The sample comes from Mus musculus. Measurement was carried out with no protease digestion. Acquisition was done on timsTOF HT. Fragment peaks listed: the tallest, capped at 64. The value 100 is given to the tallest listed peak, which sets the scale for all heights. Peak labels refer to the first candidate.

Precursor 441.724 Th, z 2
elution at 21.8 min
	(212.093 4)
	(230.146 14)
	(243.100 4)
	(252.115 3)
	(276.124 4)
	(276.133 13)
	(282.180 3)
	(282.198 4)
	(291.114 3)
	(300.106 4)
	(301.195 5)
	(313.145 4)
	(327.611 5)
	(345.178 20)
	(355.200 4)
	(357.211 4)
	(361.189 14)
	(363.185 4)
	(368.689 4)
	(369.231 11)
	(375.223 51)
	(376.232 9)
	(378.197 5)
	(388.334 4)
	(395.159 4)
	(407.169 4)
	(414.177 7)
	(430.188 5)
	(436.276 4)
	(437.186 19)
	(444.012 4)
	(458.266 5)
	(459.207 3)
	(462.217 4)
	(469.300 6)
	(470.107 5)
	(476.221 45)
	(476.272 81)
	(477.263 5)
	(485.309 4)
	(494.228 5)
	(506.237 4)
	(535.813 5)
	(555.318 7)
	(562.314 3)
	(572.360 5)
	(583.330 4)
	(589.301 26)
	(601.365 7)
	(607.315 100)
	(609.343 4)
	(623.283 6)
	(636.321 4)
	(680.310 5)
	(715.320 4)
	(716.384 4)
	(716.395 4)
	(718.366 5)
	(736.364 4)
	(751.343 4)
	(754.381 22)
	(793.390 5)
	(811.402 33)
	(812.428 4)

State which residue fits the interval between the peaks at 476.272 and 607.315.
The gap amounts to 131.043; the matching residue is methionine (M) at residue mass 131.040.

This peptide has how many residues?
Peptide length = 8 residues.

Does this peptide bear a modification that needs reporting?
No modification to report.

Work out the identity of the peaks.
375.22 -> y3 +KDL | 476.27 -> y4 +T | 607.32 -> y5 +M | 754.38 -> y6 +F | 811.40 -> y7 +G | 276.13 -> b3 +AGF | 636.32 -> b6 +MTK | 751.34 -> b7 +D | 357.21 -> y3-H2O | 458.27 -> y4-H2O | 589.30 -> y5-H2O | 736.36 -> y6-H2O | 368.69 -> y6-H2O^2 | 793.39 -> y7-H2O | 345.18 -> internal TKD | 361.19 -> internal MTK | 437.19 -> internal GFMT | 476.22 -> internal MTKD

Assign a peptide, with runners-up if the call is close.
AGFMTKDL
Est. probability: 99%

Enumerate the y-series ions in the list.
y3, y4, y5, y6 and y7.

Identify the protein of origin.
Isocitrate dehydrogenase [NADP] cytoplasmic (Idh1, O88844), residues 369 to 376.

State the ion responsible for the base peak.
What appears at m/z 607.315 is y5, namely the last 5 residues (MTKDL), charge 1+.

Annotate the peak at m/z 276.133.
The identity of the m/z 276.133 peak is b3: the first 3 residues (AGF), charge 1+.